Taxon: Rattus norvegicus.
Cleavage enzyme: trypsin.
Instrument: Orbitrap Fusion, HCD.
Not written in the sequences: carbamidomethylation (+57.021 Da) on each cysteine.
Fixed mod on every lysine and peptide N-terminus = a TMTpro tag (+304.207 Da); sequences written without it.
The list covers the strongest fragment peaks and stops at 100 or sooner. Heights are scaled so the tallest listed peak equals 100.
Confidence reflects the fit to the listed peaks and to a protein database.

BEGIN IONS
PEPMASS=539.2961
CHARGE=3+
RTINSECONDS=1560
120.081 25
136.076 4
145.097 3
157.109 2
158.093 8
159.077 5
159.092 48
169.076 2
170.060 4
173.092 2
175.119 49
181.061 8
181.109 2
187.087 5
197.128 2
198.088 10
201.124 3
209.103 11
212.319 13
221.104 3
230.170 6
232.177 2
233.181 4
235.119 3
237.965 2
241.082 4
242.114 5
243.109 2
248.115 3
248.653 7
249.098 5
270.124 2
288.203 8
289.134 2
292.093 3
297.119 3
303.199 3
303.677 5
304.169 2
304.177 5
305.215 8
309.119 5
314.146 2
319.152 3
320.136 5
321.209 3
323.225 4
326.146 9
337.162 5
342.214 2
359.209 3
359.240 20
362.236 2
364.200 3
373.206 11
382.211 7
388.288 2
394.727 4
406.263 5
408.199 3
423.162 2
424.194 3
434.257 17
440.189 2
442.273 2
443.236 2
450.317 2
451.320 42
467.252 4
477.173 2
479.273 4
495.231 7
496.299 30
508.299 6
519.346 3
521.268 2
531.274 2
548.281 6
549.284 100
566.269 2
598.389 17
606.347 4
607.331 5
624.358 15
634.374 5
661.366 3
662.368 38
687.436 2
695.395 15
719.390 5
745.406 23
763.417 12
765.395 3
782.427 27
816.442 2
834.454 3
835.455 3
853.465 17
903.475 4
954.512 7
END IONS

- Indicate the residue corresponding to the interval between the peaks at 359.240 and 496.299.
  Measured gap 137.059 versus residue mass 137.059: a match to histidine (H).

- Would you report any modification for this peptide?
  None to report.

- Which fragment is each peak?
  y1 +R at 175.119, y2 +L at 288.203, y3 +A at 359.240, y4 +H at 496.299, y4^2+ at 248.653, y5 +Q at 624.358, y6 +A at 695.395, y7 +S at 782.427, y8 +A at 853.465, y9 +T at 954.512, b1 +E at 434.257, b2 +D at 549.284, b3 +L at 662.368, b4 +T at 763.417, b5 +A at 834.454, y1-H2O at 157.109, y1-NH3 at 158.093, y3-NH3 at 342.214, y4-NH3 at 479.273, y5-NH3 at 607.331, y5-NH3^2+ at 304.169, y7-NH3 at 765.395, y8-H2O at 835.455, b2-H2O at 531.274, b4-H2O at 745.406, b5-H2O at 816.442, b6-H2O at 903.475, a1 at 406.263, a3 at 634.374, internal TA-CO at 145.097, internal AS at 159.077, internal TA at 173.092, internal HA-CO at 181.109, internal HA at 209.103, internal AQH at 337.162, internal LTAS at 373.206, internal AQHA at 408.199, internal SAQH at 424.194, intact tag at 305.215

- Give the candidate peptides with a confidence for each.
  EDLTASAQHALR [99%]

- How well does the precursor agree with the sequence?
  theoretical_mz=539.2956; error=+0.9 ppm.

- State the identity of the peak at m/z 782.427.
  The m/z 782.427 peak is y7, meaning the last 7 residues (SAQHALR), charge 1+.